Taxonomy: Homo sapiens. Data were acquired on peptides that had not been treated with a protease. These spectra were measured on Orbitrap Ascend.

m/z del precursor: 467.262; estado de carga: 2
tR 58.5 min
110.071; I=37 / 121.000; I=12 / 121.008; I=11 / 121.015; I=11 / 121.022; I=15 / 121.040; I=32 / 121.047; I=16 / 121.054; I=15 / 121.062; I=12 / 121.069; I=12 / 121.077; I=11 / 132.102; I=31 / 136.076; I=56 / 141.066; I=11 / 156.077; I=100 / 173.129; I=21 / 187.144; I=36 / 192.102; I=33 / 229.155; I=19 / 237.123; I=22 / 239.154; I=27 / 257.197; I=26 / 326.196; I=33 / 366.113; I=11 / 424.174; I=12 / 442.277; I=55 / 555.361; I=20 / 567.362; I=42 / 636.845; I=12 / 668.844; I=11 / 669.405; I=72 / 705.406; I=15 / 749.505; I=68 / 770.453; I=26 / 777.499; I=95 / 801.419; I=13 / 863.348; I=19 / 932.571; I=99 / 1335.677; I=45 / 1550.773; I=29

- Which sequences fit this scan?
  YTNLGPRL (prob. 0.99)

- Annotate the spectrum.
  132.102 is y1; 136.076 is immonium Y; 237.123 is a2; 442.277 is y4; 555.361 is y5; 669.405 is y6; 770.453 is y7

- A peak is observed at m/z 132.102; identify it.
  mz=132.102; ion=y1; description=the last residue (L), charge 1+